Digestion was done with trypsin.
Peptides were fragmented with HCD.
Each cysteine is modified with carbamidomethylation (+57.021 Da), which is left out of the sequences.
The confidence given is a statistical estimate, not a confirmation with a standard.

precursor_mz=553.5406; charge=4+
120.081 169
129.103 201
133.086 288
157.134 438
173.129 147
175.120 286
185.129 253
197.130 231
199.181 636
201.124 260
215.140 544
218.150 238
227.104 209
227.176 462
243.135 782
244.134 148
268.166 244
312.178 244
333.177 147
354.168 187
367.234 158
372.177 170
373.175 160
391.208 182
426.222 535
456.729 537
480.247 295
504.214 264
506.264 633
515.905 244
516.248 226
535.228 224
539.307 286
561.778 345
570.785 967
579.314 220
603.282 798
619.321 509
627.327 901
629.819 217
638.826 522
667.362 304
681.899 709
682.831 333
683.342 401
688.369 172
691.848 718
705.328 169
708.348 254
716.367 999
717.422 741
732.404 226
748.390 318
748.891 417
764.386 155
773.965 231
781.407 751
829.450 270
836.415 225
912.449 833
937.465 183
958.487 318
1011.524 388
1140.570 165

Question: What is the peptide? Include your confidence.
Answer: DKEMVLLEIEVMNQLNHR - 99%

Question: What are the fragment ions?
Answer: 175.120 -> y1; 312.178 -> y2; 426.222 -> y3; 539.307 -> y4; 667.362 -> y5; 781.407 -> y6; 391.208 -> y6(2+); 912.449 -> y7; 456.729 -> y7(2+); 1011.524 -> y8; 506.264 -> y8(2+); 1140.570 -> y9; 570.785 -> y9(2+); 627.327 -> y10(2+); 691.848 -> y11(2+); 748.390 -> y12(2+); 244.134 -> b2; 373.175 -> b3; 504.214 -> b4; 603.282 -> b5; 716.367 -> b6; 829.450 -> b7; 958.487 -> b8; 764.386 -> y6-NH3; 561.778 -> y9-H2O(2+); 227.104 -> b2-NH3; 688.369 -> a6; 199.181 -> internal-LL-CO; 215.140 -> internal-LE-CO; 227.176 -> internal-LL; 243.135 -> internal-LE; 354.168 -> internal-EIE-H2O; 372.177 -> internal-EIE; 748.891 -> y12(2+) 13C

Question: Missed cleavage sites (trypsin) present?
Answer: Number missed: 1, directly after K2.

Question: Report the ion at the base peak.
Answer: m/z 716.367, ion b6, the first 6 residues (DKEMVL), charge 1+.